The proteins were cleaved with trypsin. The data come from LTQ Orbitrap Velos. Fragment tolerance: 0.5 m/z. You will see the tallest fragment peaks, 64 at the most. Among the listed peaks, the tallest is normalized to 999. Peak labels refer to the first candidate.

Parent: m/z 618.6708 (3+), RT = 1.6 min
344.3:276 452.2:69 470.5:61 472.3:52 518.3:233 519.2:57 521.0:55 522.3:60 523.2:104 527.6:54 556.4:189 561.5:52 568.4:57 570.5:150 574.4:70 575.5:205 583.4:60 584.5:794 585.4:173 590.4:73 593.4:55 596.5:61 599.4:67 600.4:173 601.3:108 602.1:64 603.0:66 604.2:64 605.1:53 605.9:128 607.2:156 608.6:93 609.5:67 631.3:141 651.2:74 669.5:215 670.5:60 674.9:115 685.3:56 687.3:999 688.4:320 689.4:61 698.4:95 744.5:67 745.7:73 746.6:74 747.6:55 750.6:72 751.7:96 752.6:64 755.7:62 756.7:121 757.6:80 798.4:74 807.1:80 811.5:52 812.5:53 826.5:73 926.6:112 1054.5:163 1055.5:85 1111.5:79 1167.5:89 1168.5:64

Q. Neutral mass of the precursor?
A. The calculation (m/z − 1.00728) × 3 returns 1852.991 Da.

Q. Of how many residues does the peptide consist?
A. It contains 16 residues.

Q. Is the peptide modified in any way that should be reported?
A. No, there is none to report.

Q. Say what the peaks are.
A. 590.4 y5; 687.3 y6 +P; 344.3 y6(2+); 522.3 y9(2+) +ENI; 750.6 y13(2+); 807.1 y14(2+) +L; 698.4 b6; 811.5 b7 +L; 1054.5 b9 +EN; 1167.5 b10 +I; 584.5 b10(2+); 575.5 b10-18(2+); 688.4 y6 M+1; 1055.5 b9 M+1; 1168.5 b10 M+1

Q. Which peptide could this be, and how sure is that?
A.
1. QLLMVLLENIPEQSAR, firm

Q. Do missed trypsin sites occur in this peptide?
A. Missed sites: 0.

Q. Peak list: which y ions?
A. y5, y6, y9, y13 and y14.

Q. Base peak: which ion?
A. The ion y6 accounts for m/z 687.3: the last 6 residues (PEQSAR), charge 1+.